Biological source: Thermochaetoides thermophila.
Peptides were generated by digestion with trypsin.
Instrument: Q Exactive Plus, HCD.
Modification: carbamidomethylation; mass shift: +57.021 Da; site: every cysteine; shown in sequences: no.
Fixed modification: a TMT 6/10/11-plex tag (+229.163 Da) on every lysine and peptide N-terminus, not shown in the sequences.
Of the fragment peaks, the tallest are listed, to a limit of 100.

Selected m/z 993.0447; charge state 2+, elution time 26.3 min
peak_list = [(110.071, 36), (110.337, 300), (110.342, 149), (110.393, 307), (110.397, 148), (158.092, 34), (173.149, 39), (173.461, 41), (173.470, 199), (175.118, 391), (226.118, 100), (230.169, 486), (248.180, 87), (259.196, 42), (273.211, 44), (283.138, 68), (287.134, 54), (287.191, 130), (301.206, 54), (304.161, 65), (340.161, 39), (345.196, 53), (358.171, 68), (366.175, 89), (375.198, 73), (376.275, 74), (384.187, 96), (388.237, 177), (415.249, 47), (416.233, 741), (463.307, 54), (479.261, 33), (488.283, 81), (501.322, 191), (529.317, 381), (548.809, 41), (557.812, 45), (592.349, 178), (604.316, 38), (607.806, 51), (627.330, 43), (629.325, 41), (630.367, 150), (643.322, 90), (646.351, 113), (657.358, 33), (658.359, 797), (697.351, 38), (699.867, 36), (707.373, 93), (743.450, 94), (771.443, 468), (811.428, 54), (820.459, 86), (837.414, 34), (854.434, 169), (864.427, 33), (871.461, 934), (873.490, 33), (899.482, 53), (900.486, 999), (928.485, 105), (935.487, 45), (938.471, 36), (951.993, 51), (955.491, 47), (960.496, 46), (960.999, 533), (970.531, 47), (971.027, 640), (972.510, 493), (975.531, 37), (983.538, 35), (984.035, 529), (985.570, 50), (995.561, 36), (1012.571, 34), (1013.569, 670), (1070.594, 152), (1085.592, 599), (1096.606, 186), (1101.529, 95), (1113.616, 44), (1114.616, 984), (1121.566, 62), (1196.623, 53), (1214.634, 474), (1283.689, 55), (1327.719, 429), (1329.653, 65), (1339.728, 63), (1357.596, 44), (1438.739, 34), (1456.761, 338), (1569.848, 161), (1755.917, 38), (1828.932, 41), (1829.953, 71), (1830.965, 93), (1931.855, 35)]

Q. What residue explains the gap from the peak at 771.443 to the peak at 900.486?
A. The spacing of 129.043 matches glutamate (E), whose residue mass is 129.043.

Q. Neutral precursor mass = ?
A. Using (m/z − 1.00728) × 2, the mass is 1984.075 Da.

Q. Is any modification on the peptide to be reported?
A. No, nothing to report.

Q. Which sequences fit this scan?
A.
1. GEIELELTPQGTLAER (prob. 0.90)

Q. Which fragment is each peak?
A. {"y1+": 175.118, "y2+": 304.161, "y3+": 375.198, "y4+": 488.283, "y6+": 646.351, "y8+": 871.461, "y9+": 972.510, "y10+": 1085.592, "y11+": 1214.634, "y12+": 1327.719, "y13+": 1456.761, "y14+": 1569.848, "b1+": 287.191, "b2+": 416.233, "b3+": 529.317, "b4+": 658.359, "b5+": 771.443, "b6+": 900.486, "b7+": 1013.569, "b8+": 1114.616, "b10+": 1339.728, "y1-NH3+": 158.092, "y2-NH3+": 287.134, "y3-NH3+": 358.171, "y6-NH3+": 629.325, "y8-NH3+": 854.434, "y9-NH3+": 955.491, "y11-H2O+": 1196.623, "y13-H2O+": 1438.739, "b7-H2O+": 995.561, "b8-H2O+": 1096.606, "a1+": 259.196, "a2+": 388.237, "a3+": 501.322, "a4+": 630.367, "a5+": 743.450, "a7+": 985.570, "parent-H2O++": 984.035, "internal-PQ": 226.118, "internal-PQG": 283.138, "internal-TPQG": 384.187, "whole tag": 230.169}

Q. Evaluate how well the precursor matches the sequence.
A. Theory gives m/z 993.0413; the error is then +3.5 ppm.